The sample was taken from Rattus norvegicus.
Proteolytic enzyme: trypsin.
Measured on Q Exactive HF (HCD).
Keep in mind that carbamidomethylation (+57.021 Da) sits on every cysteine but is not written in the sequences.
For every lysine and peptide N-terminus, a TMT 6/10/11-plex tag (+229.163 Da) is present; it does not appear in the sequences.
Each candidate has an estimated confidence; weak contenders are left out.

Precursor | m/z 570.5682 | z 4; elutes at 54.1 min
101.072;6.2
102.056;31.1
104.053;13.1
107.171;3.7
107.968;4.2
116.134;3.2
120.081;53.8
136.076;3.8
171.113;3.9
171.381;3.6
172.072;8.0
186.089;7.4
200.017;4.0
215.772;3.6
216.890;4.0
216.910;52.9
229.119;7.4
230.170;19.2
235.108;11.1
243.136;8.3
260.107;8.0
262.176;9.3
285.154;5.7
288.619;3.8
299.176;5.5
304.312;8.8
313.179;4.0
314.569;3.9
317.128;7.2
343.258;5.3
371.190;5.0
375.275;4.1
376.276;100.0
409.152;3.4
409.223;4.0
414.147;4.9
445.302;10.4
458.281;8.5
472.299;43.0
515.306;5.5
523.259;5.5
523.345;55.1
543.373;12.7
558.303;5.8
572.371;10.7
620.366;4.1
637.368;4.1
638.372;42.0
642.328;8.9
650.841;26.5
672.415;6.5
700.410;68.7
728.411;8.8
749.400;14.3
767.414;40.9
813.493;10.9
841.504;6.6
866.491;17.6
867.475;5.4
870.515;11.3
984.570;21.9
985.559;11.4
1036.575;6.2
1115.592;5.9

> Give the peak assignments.
y1 at 376.276, y2 at 523.345, y2++ at 262.176, y3 at 638.372, y4 at 767.414, y5 at 866.491, b1 at 343.258, b2 at 472.299, b4 at 700.410, b5 at 813.493, b6 at 870.515, b7 at 984.570, b8 at 1115.592, y3-H2O at 620.366, y4-H2O at 749.400, a3 at 543.373, a4 at 672.415, int. LG at 171.113, int. GN at 172.072, int. QG at 186.089, int. EV at 229.119, int. EL at 243.136, int. MQ at 260.107, int. LGN at 285.154, int. MQG at 317.128, immonium Q at 101.072, immonium E at 102.056, immonium M at 104.053, immonium F at 120.081, intact tag at 230.170

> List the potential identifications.
LEVELGNMQGLVEDFK
Posterior probability: 0.99

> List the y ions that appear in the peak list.
y1, y2, y3, y4 and y5.

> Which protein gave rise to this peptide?
Keratin, type II cytoskeletal 8 (Krt8, Q10758), residues 161 to 176.

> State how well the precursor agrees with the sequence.
That is an error of +6.7 ppm, since the calculated m/z is 570.5644.